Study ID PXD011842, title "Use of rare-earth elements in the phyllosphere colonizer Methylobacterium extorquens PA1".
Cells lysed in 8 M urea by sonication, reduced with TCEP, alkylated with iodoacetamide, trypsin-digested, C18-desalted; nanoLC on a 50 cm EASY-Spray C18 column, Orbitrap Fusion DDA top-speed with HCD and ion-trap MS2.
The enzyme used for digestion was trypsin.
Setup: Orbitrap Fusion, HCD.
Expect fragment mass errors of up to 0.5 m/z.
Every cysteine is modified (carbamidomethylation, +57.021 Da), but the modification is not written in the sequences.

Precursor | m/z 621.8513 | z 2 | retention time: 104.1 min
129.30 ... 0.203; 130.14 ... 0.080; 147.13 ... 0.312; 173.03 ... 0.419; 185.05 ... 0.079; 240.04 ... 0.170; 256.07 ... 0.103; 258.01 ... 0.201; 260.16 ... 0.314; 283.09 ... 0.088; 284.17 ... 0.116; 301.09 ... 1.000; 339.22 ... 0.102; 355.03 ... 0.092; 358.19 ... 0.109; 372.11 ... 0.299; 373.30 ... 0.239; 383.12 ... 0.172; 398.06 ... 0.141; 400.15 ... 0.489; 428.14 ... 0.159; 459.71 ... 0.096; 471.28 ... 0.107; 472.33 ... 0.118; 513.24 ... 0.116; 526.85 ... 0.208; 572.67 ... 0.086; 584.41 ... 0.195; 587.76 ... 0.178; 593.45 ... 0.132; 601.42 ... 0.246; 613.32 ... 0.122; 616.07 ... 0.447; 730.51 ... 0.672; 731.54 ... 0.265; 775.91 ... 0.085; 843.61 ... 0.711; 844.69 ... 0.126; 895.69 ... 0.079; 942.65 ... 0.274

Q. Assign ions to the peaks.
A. 147.13 [y1], 260.16 [y2], 373.30 [y3], 472.33 [y4], 601.42 [y5], 730.51 [y6], 843.61 [y7], 942.65 [y8], 173.03 [b1], 301.09 [b2], 400.15 [b3], 513.24 [b4], 584.41 [y5-NH3], 283.09 [b2-H2O], 284.17 [b2-NH3], 383.12 [b3-NH3], 372.11 [a3], 731.54 [y6 isotope], 844.69 [y7 isotope]

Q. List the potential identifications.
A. [+43.0058]-EQVIEEVLLK 90%